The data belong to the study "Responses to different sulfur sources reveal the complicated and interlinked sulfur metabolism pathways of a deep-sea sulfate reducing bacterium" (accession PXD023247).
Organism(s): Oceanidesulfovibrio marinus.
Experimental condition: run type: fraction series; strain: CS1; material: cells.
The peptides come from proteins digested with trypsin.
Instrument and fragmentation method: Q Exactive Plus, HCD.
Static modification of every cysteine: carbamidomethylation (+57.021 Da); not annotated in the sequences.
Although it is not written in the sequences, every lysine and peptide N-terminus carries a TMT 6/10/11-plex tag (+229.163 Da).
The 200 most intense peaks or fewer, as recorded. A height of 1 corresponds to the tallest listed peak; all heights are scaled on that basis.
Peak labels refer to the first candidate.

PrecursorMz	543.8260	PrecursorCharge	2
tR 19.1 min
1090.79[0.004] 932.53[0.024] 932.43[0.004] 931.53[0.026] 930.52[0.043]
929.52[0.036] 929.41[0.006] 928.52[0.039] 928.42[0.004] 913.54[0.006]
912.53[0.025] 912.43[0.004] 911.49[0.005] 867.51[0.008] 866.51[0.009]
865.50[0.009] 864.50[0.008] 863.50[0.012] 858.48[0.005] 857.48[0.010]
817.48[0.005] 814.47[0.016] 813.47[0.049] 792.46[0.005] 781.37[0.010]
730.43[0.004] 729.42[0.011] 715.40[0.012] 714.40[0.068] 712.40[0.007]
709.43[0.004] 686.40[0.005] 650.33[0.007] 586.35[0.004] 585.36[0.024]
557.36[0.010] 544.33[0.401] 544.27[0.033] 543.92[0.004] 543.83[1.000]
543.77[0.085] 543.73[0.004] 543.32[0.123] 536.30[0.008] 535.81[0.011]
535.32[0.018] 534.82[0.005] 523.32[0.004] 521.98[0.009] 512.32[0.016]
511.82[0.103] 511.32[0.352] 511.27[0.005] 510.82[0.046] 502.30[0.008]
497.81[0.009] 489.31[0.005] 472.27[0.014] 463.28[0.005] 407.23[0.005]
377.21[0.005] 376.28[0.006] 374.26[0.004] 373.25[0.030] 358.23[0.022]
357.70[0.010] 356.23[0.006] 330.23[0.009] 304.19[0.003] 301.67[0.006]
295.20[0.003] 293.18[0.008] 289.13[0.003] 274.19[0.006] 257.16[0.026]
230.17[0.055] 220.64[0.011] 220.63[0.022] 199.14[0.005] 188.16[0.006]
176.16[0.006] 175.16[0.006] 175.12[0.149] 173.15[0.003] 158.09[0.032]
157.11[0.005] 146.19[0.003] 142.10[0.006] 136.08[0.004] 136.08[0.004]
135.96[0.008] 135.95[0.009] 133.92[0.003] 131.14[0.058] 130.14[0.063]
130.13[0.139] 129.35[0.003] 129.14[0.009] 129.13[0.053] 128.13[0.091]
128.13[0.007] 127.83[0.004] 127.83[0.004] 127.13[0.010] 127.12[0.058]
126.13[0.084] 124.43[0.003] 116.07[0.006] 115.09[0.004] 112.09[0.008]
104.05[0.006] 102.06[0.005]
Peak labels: 175.12 [y1], 274.19 [y2], 373.25 [y3], 502.30 [y4], 729.42 [y6], 358.23 [b1], 472.27 [b2], 585.36 [b3], 714.40 [b4], 813.47 [b5], 912.53 [b6], 157.11 [y1-H2O], 158.09 [y1-NH3], 257.16 [y2-NH3], 356.23 [y3-NH3], 712.40 [y6-NH3], 330.23 [a1], 557.36 [a3], 686.40 [a4], 534.82 [prec-H2O^2], 535.32 [prec-NH3^2], 543.83 [prec^2], 102.06 [imm E], 112.09 [imm R-NH3], 230.17 [cleaved tag], 126.13 [reporter ion], 127.12 [reporter ion], 127.13 [reporter ion], 128.13 [reporter ion], 128.13 [reporter ion], 129.13 [reporter ion], 129.14 [reporter ion], 130.13 [reporter ion], 130.14 [reporter ion], 131.14 [reporter ion], 374.26 [y3 iso1], 544.33 [prec^2 iso1], 715.40 [b4 iso1], 730.43 [y6 iso1], 814.47 [b5 iso1], 913.54 [b6 iso1]
Leading candidate: QNIEVVR
Match confidence: 0.99
Modified residues: only the fixed ones
Chemical formula: C44[13C]4H84N13[15N]O14
Mass error: -2.0 ppm
Explained intensity: 67%
Cleavages seen: 6 of 6
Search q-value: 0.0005
From protein: dTDP-glucose 4,6-dehydratase (rfbB, A0ABX6NBG7)
Residues: 251-257
Measured neutral mass: 1085.637 Da
Stretches of unproven order: none